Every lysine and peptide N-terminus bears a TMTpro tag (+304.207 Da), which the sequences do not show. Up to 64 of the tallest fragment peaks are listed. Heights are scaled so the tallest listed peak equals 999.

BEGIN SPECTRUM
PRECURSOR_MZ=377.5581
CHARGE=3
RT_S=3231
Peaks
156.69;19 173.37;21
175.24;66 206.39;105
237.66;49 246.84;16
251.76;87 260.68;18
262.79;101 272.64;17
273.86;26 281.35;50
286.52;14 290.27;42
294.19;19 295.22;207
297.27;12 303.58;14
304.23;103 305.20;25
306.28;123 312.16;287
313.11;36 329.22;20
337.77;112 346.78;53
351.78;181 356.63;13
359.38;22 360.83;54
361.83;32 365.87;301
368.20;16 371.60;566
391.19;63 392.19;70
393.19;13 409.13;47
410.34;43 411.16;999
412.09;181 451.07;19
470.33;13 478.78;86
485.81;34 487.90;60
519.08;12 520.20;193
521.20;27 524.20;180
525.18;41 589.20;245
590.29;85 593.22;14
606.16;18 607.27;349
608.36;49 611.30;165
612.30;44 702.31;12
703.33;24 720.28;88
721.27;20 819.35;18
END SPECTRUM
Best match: SNTLVHR
Chance of being right: 75%
Runners-up: something else [25%]
Measured neutral mass: 1129.652 Da
Fragment annotation:
y3: 411.16
precursor-H2O+++: 371.60
b3: 607.27
y2: 312.16
b3-H2O: 589.20
y3 isotope: 412.09
b4-H2O++: 351.78
y4: 524.20
y5-H2O++ or b3++: 304.23
y4++: 262.79
b4: 720.28
b6++: 478.78
b1: 392.19
b4++: 360.83
b3 isotope: 608.36
y4 isotope: 525.18
b4-NH3: 703.33
b4 isotope: 721.27

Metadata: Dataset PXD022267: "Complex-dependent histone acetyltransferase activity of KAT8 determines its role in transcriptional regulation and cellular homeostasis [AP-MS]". The sample comes from Homo sapiens. The study examines how the acetyltransferase KAT8 acts within the NSL and MSL complexes in human cells. For this interactome part, FLAG-tagged NSL complex members (KANSL2, KANSL3, KAT8) were immunoprecipitated from THP-1 cells and compared with parental THP-1 cells, four replicates each, multiplexed with TMTpro. Conditions of this sample: strain: THP-1; material: cells, anti-FLAG immunoprecipitate; treatment: anti-FLAG pull-down; mixed bait: parental, FLAG-KANSL2, FLAG-KANSL3, FLAG-KAT8. Proteins were proteolysed with trypsin. Measured on Orbitrap Fusion Lumos (CID). Fragment tolerance: 0.5 m/z.